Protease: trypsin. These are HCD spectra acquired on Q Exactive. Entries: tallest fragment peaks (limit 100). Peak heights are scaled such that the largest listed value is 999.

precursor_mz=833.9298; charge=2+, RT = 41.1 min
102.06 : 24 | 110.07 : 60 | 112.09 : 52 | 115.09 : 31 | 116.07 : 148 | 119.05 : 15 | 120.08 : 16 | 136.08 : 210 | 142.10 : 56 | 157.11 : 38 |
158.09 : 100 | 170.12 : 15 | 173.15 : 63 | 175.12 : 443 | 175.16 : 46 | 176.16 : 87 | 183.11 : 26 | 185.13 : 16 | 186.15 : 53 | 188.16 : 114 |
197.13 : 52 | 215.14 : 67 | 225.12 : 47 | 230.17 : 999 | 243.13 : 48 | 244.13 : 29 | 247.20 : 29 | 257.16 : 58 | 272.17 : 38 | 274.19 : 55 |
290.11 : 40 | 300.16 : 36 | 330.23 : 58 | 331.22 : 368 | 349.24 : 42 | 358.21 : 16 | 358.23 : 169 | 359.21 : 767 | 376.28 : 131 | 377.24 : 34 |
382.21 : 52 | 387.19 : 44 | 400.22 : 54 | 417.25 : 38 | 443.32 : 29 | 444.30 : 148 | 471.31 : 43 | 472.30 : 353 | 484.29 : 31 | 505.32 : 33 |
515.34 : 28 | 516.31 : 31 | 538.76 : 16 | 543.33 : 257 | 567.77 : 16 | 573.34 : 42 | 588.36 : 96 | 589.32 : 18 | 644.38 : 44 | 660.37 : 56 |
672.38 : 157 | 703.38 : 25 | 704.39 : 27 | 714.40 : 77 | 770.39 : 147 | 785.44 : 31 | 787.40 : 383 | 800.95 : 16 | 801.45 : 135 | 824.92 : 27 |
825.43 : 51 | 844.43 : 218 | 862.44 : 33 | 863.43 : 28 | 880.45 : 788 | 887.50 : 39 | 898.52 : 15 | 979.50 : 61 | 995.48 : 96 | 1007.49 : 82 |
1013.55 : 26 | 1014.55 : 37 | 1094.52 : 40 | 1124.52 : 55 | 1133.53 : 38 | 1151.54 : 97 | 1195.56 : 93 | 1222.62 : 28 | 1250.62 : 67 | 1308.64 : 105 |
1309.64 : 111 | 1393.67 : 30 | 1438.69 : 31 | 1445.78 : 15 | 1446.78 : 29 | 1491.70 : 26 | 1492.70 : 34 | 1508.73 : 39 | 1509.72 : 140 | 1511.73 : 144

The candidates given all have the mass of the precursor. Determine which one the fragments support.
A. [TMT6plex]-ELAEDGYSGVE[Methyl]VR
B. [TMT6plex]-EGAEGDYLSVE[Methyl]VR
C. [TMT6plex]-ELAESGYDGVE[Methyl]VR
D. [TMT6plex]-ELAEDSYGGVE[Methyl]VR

Candidate A, [TMT6plex]-ELAEDGYSGVE[Methyl]VR. b and y ions matched: 22 for A, 9 for B, 18 for C and 19 for D.

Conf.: 0.90
Peak labels: Imm-E = 102.06; Imm-R-NH3 = 112.09; Imm-Y = 136.08; y1-H2O = 157.11; y1-NH3 = 158.09; y1 = 175.12; int. LA = 185.13; int. VE[Methyl]-CO = 215.14; int. VE[Methyl]-H2O = 225.12; whole tag = 230.17; int. VE[Methyl] = 243.13; int. SGV = 244.13; y2-NH3 = 257.16; y2 = 274.19; int. GVE[Methyl] = 300.16; a1 = 331.22; b1 = 359.21; int. SGVE[Methyl] = 387.19; y3-NH3 = 400.22; y3 = 417.25; a2 = 444.30; b2 = 472.30; a3 = 515.34; y4 = 516.31; b3 = 543.33; y5 = 573.34; a4 = 644.38; y6 = 660.37; b4 = 672.38; b5 = 787.40; p-H2O²⁺ = 824.92; p-H2O²⁺ iso1 = 825.43; b6 = 844.43; y8-H2O = 862.44; y8-NH3 = 863.43; y8 = 880.45; a7 = 979.50; y9 = 995.48; b7 = 1007.49; b8 = 1094.52; y10 = 1124.52; b9-H2O = 1133.53; b9 = 1151.54; y11 = 1195.56; a10 = 1222.62; b10 = 1250.62; y12 = 1308.64; y12 iso1 = 1309.64; b11 = 1393.67